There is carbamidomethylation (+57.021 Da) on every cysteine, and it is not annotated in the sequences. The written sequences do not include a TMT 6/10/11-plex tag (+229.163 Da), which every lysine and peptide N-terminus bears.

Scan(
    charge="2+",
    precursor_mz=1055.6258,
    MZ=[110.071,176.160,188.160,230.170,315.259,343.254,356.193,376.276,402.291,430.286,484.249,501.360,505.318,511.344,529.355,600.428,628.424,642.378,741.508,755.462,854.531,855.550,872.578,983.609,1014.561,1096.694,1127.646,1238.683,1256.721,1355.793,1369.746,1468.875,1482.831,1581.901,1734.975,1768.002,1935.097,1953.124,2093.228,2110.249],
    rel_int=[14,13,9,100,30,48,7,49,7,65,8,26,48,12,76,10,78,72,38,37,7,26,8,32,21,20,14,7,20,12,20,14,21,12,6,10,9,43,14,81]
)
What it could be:
* LSVVLNQLCVLHEK	99%
PTMs: only the fixed ones
Monoisotopic mass: 2109.2386 Da
Precursor error: -0.7 ppm
Matched intensity: 91%
Cleavages seen: 13 of 13
Protein's organism: Homo sapiens
Measured neutral mass: 2109.237 Da
Peptide ends: one end was not made by the enzyme
Assigned peaks:
110.071 Imm-H
230.170 whole tag
315.259 a1+
343.254 b1+
356.193 internal LNQ
376.276 y1+
402.291 a2+
430.286 b2+
501.360 a3+
505.318 y2+
511.344 b3-H2O+
529.355 b3+
600.428 a4+
628.424 b4+
642.378 y3+
741.508 b5+
755.462 y4+
854.531 y5+
855.550 b6+
983.609 b7+
1014.561 y6+
1096.694 b8+
1127.646 y7+
1238.683 y8-NH3+
1256.721 b9+
1355.793 b10+
1369.746 y9+
1468.875 b11+
1482.831 y10+
1581.901 y11+
1734.975 b13+
1768.002 y13+
2110.249 precursor+

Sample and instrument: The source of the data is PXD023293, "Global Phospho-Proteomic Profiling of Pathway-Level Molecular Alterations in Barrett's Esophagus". The specimen is from Homo sapiens. The sample: material: esophageal biopsy; multiplexed: Barrett's esophagus, paired adjacent normal and non-Barrett's control biopsies. Protein digestion was performed with trypsin. MS used: Q Exactive HF-X. Charge deconvolution was applied to those fragments whose charge was readable.